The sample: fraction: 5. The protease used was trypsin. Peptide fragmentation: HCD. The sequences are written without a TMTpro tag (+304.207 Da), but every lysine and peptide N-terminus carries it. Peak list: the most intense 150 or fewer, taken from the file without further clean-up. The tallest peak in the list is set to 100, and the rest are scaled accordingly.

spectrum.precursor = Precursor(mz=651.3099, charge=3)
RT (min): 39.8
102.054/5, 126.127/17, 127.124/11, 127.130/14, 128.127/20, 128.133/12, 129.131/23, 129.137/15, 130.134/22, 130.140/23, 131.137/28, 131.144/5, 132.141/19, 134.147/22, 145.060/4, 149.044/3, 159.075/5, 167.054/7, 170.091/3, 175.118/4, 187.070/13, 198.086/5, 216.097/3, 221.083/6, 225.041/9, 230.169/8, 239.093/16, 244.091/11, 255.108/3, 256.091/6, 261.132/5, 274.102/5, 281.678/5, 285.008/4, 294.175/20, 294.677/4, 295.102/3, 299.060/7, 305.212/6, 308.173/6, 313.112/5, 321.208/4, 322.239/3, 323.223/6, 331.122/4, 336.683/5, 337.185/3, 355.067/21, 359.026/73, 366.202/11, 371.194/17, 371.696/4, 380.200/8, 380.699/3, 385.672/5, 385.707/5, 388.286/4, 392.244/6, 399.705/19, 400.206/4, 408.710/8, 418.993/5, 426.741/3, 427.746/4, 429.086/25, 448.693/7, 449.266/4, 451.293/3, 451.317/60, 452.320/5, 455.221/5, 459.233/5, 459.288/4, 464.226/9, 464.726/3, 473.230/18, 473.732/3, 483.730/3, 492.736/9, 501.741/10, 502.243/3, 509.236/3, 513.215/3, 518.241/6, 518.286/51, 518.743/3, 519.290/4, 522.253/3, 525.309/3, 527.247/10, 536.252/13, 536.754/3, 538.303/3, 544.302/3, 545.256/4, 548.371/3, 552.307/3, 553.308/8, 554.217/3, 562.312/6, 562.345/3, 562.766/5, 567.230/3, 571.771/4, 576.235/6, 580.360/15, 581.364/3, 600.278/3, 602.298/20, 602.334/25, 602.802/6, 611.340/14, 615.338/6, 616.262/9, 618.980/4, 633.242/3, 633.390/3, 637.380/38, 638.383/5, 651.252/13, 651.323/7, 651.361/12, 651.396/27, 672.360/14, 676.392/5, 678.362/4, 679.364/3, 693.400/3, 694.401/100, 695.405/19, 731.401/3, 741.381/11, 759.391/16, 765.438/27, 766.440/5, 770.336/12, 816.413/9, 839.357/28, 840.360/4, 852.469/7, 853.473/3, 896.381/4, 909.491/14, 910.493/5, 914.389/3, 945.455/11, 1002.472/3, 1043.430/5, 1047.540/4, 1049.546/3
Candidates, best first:
1) SGS[Phospho]PGSGEGSAGGEK	very high
PTMs: phosphorylation on S3
Formula: C64[13C]14H129N18[15N]4O33P
Intensity explained: 54%
Cleavages seen: 12 of 14
Neutral mass: 1950.908 Da
Specificity: one end was not made by the enzyme
Order taken from the database: P4-G5, S6-G7
Peak labels:
- y4, 694.401
- y1, 451.317
- b3-H3PO4, 518.286
- y3, 637.380
- reporter, 131.137
- b6-H2O, 839.357
- y5, 765.438
- reporter, 129.131
- reporter, 130.140
- reporter, 134.147
- reporter, 130.134
- reporter, 128.127
- reporter, 132.141
- y4 iso1, 695.405
- reporter, 126.127
- b6-H3PO4, 759.391
- y2, 580.360
- reporter, 129.137
- b5-H3PO4, 672.360
- reporter, 127.130
- y7, 909.491
- internal GE, 187.070
- reporter, 128.133
- b5, 770.336
- b8-H3PO4, 945.455
- internal GEG, 244.091
- reporter, 127.124
- b3, 616.262
- b7-H3PO4, 816.413
- y6, 852.469
- whole tag, 305.212
- b1, 392.244
- b4-H3PO4, 615.338
- internal SGE-H2O, 256.091
- y3 iso1, 638.383
- y5 iso1, 766.440
- b8, 1043.430
- y7 iso1, 910.493
- reporter, 131.144
- y4-H2O, 676.392
- y1 iso1, 452.320
- y2-H2O²⁺, 281.678
- internal SGE, 274.102
- internal SA, 159.075
- internal GSA-H2O, 198.086
- immonium E, 102.054
- b3-H3PO4 iso1, 519.290
- b7-H2O, 896.381
- internal GSGE, 331.122
- b6-H2O iso1, 840.360
- b2, 449.266
- internal GS, 145.060
- internal GSA, 216.097
- y6 iso1, 853.473
- y6²⁺, 426.741
- y2 iso1, 581.364
- y2-H2O, 562.345
- b7, 914.389
- b9-H3PO4, 1002.472